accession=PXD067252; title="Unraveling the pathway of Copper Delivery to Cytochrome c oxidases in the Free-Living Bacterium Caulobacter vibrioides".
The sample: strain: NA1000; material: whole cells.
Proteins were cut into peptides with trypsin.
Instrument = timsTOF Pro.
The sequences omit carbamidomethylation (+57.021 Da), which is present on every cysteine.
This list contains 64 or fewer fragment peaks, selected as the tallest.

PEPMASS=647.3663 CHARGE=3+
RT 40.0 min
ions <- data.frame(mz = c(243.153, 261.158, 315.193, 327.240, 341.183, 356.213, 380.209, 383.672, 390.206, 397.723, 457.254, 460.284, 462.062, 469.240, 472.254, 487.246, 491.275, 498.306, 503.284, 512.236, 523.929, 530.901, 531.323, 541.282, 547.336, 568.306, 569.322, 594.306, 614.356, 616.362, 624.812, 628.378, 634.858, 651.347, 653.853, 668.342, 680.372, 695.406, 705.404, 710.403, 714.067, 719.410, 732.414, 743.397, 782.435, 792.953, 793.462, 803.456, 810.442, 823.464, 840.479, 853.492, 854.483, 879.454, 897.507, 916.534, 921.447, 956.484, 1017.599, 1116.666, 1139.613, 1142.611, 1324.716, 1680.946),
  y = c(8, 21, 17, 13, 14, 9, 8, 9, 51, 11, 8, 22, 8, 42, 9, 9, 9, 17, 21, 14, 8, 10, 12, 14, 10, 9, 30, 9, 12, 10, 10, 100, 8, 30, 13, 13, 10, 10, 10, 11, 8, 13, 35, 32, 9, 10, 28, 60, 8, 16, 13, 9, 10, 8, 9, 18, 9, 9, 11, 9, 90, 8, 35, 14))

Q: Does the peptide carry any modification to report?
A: No, none.

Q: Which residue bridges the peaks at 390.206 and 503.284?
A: Gap: 113.078 | Match: leucine or isoleucine (L/I) | Residue mass: 113.084

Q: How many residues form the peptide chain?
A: It has 18 residues.

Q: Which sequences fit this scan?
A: FLEILGKPVAEDPATAIR - high

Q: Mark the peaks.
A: 243.153 (b2-H2O) | 261.158 (b2) | 341.183 (internal-PATA) | 390.206 (b3) | 460.284 (y4) | 472.254 (y9++) | 503.284 (b4) | 512.236 (internal-PVAED) | 531.323 (y5) | 616.362 (b5) | 628.378 (y6) | 653.853 (y13-H2O++) | 710.403 (y14-H2O++) | 719.410 (y14++) | 743.397 (y7) | 782.435 (b15-H2O++) | 840.479 (y16++) | 1139.613 (y11) | 1324.716 (y13)

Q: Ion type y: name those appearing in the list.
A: y4, y5, y6, y7, y9, y11, y13, y14 and y16.

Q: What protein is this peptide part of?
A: Lactate 2-monooxygenase (CCNA_01462, A0A0H3C9F1), residues 214 to 231.

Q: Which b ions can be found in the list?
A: b2, b3, b4 and b5.